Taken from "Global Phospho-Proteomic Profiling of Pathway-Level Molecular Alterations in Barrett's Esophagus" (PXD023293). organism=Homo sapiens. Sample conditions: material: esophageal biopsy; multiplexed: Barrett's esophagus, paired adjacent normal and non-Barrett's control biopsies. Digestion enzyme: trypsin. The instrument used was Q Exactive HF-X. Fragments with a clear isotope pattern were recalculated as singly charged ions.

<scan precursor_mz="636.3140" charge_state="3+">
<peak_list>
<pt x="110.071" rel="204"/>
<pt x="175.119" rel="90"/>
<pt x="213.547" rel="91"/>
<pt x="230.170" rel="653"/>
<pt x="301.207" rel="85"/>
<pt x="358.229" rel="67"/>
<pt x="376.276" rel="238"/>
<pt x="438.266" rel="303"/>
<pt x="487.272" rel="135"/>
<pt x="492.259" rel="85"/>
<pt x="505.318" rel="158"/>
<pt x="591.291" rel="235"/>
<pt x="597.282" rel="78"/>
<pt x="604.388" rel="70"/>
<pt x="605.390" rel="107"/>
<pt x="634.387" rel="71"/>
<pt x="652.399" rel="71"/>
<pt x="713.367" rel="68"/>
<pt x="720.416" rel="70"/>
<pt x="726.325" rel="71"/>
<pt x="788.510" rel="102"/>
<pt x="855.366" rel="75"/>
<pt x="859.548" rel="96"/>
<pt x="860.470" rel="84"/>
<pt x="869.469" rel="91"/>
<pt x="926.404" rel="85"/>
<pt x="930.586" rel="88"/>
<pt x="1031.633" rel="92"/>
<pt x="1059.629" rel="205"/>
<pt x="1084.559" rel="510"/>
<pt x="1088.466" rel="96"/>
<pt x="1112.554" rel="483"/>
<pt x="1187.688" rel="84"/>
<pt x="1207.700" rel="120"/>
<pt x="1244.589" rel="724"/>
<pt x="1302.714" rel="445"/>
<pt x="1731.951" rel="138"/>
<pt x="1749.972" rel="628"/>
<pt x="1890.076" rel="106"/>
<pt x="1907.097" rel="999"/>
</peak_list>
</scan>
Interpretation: [TMT6plex]-AHITNNTAEEYVC[Carbamidomethyl]R
Estimated probability: 90%
Mods: a TMT 6/10/11-plex tag on the N-terminus and carbamidomethylation on C13
Formula: C77[13C]4H128N23[15N]O27S
Calculated monoisotopic mass: 1905.9206 Da
Precursor error: -0.2 ppm
Explained intensity: 22%
Cleavages seen: 8 of 13
Measured neutral mass: 1905.920 Da
Specificity: one end was not made by the enzyme
Annotated peaks: imm. H at 110.071, y1 at 175.119, intact tag at 230.170, b1 at 301.207, b2 at 438.266, y4 at 597.282, b4-H2O at 634.387, b4 at 652.399, y5 at 726.325, y6 at 855.366, y7 at 926.404